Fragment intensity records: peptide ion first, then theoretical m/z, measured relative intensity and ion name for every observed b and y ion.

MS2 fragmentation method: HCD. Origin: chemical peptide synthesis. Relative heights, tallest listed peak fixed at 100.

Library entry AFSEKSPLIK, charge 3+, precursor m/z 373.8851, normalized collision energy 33
<pre>
147.113;100% = y1
187.144;4% = y3(2+)
219.113;16% = b2
235.670;9% = y4(2+)
260.197;46% = y2
306.145;1% = b3
343.234;11% = y6(2+)
373.281;12% = y3
407.755;1% = y7(2+)
451.271;28% = y8(2+)
470.334;49% = y4
524.805;5% = y9(2+)
557.366;41% = y5
650.314;1% = b6
685.461;30% = y6
814.503;7% = y7
901.535;5% = y8
</pre>

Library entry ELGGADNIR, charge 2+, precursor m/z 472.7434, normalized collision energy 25
<pre>
175.119;10% = y1
243.134;16% = b2
288.203;5% = y2
294.659;9% = y5(2+)
323.169;6% = y6(2+)
351.680;33% = y7(2+)
402.246;13% = y3
408.222;7% = y8(2+)
517.273;44% = y4
588.310;22% = y5
645.331;17% = y6
702.353;100% = y7
815.437;2% = y8
</pre>

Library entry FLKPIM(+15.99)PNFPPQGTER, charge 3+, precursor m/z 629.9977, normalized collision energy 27
<pre>
175.119;5% = y1
261.160;11% = b2
344.175;9% = y6(2+)
373.717;6% = b6(2+)
389.255;2% = b3
392.701;95% = y7(2+)
462.231;5% = y4
466.235;4% = y8(2+)
479.265;9% = b8(2+)
552.799;20% = b9(2+)
571.783;10% = y10(2+)
590.289;4% = y5
599.392;4% = b5
601.326;2% = b10(2+)
687.342;54% = y6
746.427;26% = b6
750.369;3% = y13(2+)
784.395;100% = y7
814.417;9% = y14(2+)
931.463;15% = y8
957.523;8% = b8
1045.506;3% = y9
1104.591;14% = b9
1142.559;9% = y10
</pre>

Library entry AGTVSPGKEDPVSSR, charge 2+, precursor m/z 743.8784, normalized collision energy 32
<pre>
175.119;3% = y1
230.114;18% = b3
262.151;2% = y2
329.182;5% = b4
349.183;4% = y3
416.214;9% = b5
459.238;4% = y8(2+)
487.749;4% = y9(2+)
536.275;59% = y10(2+)
545.304;90% = y5
579.791;42% = y11(2+)
629.325;8% = y12(2+)
660.331;10% = y6
679.849;6% = y13(2+)
708.360;6% = y14(2+)
789.374;15% = y7
827.426;2% = b9
917.469;4% = y8
942.453;27% = b10
974.490;15% = y9
1071.543;100% = y10
1158.575;40% = y11
1257.643;4% = y12
</pre>

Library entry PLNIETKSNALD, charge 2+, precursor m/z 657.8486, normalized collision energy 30
<pre>
134.045;18% = y1
211.144;79% = b2
247.129;29% = y2
325.187;100% = b3
432.209;8% = y4
438.271;25% = b4
534.788;17% = b10(2+)
567.314;28% = b5
591.330;18% = b11(2+)
647.336;11% = y6
668.361;16% = b6
748.384;36% = y7
877.426;52% = y8
990.510;29% = y9
1068.568;26% = b10
1104.553;69% = y10
1217.637;10% = y11
</pre>

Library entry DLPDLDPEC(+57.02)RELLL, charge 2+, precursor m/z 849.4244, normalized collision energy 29
<pre>
132.102;2% = y1
229.118;11% = b2
245.186;14% = y2
326.171;18% = b3
441.198;100% = b4
515.273;4% = y8(2+)
554.282;8% = b5
643.414;3% = y5
669.309;3% = b6
670.793;6% = b11(2+)
727.335;10% = b12(2+)
735.369;89% = y12(2+)
783.877;4% = b13(2+)
803.444;7% = y6
932.487;3% = y7
1029.540;92% = y8
1144.567;24% = y9
1257.651;7% = y10
1340.579;2% = b11
1372.678;4% = y11
1453.663;3% = b12
1469.730;3% = y12
</pre>

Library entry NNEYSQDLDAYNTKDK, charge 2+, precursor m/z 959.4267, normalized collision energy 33
<pre>
147.113;6% = y1
229.093;100% = b2
262.140;20% = y2
358.136;98% = b3
390.235;15% = y3
491.282;24% = y4
521.199;10% = b4
605.325;31% = y5
608.231;2% = b5
655.815;2% = y11(2+)
699.331;4% = y12(2+)
768.389;22% = y6
780.862;3% = y13(2+)
839.426;37% = y7
845.384;2% = y14(2+)
851.317;3% = b7
902.405;2% = y15(2+)
954.453;25% = y8
1067.537;25% = y9
1182.564;31% = y10
1310.622;10% = y11
1397.654;41% = y12
1560.718;18% = y13
1689.760;3% = y14
</pre>

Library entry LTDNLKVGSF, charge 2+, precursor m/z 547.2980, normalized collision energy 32
<pre>
166.086;63% = y1
215.139;60% = b2
253.118;29% = y2
310.140;6% = y3
330.166;11% = b3
409.208;12% = y4
444.209;55% = b4
537.303;100% = y5
557.293;97% = b5
650.387;45% = y6
764.430;45% = y7
784.456;62% = b7
841.478;8% = b8
879.457;97% = y8
928.510;8% = b9
980.505;78% = y9
</pre>

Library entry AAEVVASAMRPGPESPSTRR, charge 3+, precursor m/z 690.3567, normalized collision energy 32
<pre>
143.081;29% = b2
175.119;37% = y1
272.124;66% = b3
352.196;20% = y6(2+)
371.193;40% = b4
470.261;9% = b5
542.281;9% = y10(2+)
620.331;6% = y11(2+)
685.852;11% = y12(2+)
721.370;11% = y13(2+)
764.886;37% = y14(2+)
800.405;100% = y15(2+)
849.939;77% = y16(2+)
899.473;34% = y17(2+)
963.994;6% = y18(2+)
1083.562;3% = b11
1366.678;3% = b14
</pre>

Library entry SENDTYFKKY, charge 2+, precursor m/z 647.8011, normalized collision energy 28
<pre>
182.081;21% = y1
217.082;100% = b2
310.176;70% = y2
331.125;24% = b3
425.229;6% = y6(2+)
438.271;39% = y3
446.152;30% = b4
482.742;5% = y7(2+)
539.764;81% = y8(2+)
547.199;15% = b5
557.264;12% = b9(2+)
585.340;37% = y4
604.285;19% = y9(2+)
710.263;11% = b6
748.403;33% = y5
849.451;50% = y6
857.331;8% = b7
964.477;30% = y7
985.426;4% = b8
1078.520;75% = y8
1113.521;9% = b9
1207.563;2% = y9
</pre>

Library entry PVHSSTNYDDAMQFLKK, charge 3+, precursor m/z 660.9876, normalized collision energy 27
<pre>
147.113;17% = y1
197.128;20% = b2
275.208;12% = y2
334.187;18% = b3
362.175;8% = b7(2+)
388.292;6% = y3
397.733;8% = y6(2+)
433.252;20% = y7(2+)
443.706;6% = b8(2+)
490.765;23% = y8(2+)
501.220;22% = b9(2+)
508.251;2% = b5
535.360;14% = y4
548.279;8% = y9(2+)
558.733;26% = b10(2+)
594.252;14% = b11(2+)
609.299;3% = b6
629.810;12% = y10(2+)
663.419;20% = y5
686.832;5% = y11(2+)
723.342;31% = b7
723.801;9% = b13(2+)
737.356;6% = y12(2+)
780.872;20% = y13(2+)
794.459;25% = y6
797.336;6% = b14(2+)
824.388;74% = y14(2+)
853.878;3% = b15(2+)
865.496;17% = y7
886.405;6% = b8
892.917;100% = y15(2+)
942.451;9% = y16(2+)
980.523;31% = y8
1001.432;8% = b9
1095.550;29% = y9
1116.459;8% = b10
1187.496;6% = b11
1258.614;5% = y10
1318.537;3% = b12
</pre>

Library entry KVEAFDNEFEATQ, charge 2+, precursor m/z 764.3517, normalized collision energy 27
<pre>
147.076;100% = y1
228.171;4% = b2
248.124;97% = y2
319.161;17% = y3
357.213;8% = b3
428.250;8% = b4
448.204;6% = y4
467.219;5% = b8(2+)
540.753;5% = b9(2+)
575.319;12% = b5
595.272;4% = y5
605.275;13% = b10(2+)
640.793;6% = b11(2+)
690.346;9% = b6
691.317;12% = b12(2+)
724.315;2% = y6
804.389;4% = b7
933.431;21% = b8
953.385;1% = y8
1080.500;16% = b9
1209.542;24% = b10
1280.579;27% = b11
1381.627;13% = b12
</pre>

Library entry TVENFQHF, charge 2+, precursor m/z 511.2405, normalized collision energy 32
<pre>
166.086;28% = y1
201.123;67% = b2
303.145;100% = y2
431.204;12% = y3
578.272;17% = y4
692.315;26% = y5
821.358;93% = y6
920.426;9% = y7
</pre>